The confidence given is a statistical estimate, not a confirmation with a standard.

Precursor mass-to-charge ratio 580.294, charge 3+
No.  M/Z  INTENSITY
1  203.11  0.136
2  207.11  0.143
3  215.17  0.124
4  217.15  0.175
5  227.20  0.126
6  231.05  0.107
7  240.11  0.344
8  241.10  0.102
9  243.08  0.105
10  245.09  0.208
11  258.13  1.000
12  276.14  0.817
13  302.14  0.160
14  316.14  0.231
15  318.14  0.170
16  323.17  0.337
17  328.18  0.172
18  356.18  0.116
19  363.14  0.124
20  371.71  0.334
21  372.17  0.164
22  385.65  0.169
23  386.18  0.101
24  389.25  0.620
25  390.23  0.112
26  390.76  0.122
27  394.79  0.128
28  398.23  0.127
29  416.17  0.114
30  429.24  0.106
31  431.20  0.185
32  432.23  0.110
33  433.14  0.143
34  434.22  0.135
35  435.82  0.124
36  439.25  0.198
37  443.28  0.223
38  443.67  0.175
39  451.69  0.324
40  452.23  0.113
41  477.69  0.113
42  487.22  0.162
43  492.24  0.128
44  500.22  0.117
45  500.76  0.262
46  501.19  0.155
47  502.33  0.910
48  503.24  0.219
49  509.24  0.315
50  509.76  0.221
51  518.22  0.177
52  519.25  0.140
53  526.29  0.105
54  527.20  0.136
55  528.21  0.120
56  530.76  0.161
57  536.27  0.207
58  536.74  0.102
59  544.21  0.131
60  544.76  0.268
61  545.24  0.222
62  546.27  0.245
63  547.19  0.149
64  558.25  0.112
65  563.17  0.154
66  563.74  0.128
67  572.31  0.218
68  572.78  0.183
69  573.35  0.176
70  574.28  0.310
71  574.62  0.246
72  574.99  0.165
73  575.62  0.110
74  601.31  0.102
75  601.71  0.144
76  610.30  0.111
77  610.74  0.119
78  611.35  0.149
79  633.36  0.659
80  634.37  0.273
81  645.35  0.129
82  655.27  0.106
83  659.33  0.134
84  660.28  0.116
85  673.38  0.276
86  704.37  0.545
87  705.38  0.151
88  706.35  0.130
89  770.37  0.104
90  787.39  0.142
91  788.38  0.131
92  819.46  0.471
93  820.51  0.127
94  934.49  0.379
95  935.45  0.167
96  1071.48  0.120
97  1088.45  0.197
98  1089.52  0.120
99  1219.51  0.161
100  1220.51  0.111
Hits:
  EAKKSFNDDAMLIEK | almost certain
Mods: none | Calculated monoisotopic mass: 1737.8607 Da | Intensity explained: 42% | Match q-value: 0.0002 | Protein: Methylcrotonoyl-CoA carboxylase subunit alpha, mitochondrial (MCCC1, Q96RQ3) | Position in protein: 234-248 | Species: Homo sapiens | Measured neutral mass: 1737.860 Da | Order not shown by the fragments: E1-N7, E14-K15
Assignments:
| m/z | ion |
|---|---|
| 258.13 | y2-H2O |
| 276.14 | y2 |
| 372.17 | y3-NH3 |
| 389.25 | y3 |
| 390.23 | y3 isotope |
| 439.25 | b4-H2O |
| 451.69 | b8-H2O 2+ |
| 502.33 | y4 |
| 503.24 | y4 isotope |
| 509.24 | b9-H2O 2+ |
| 518.22 | b9 2+ |
| 526.29 | b5-H2O |
| 574.28 | prec-H2O 3+ |
| 633.36 | y5 |
| 634.37 | y5 isotope |
| 673.38 | b6-H2O |
| 704.37 | y6 |
| 705.38 | y6 isotope |
| 819.46 | y7 |
| 820.51 | y7 isotope |
| 934.49 | y8 |
| 935.45 | y8 isotope |
| 1219.51 | b11-H2O |
| 1220.51 | b11-H2O isotope |

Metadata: The biological material was derived from Homo sapiens. The sample: strain: HEK293A; material: cells; genotype: co-transfected NTD-RRP1B and CTD-PP1g split TurboID; treatment: biotin labeling; time: 4 h biotin labeling; extract: streptavidin affinity purification, on-bead digestion. The protease here was trypsin. Instrument: LTQ Orbitrap, HCD. The fragment scans are low resolution (about ±0.5 m/z).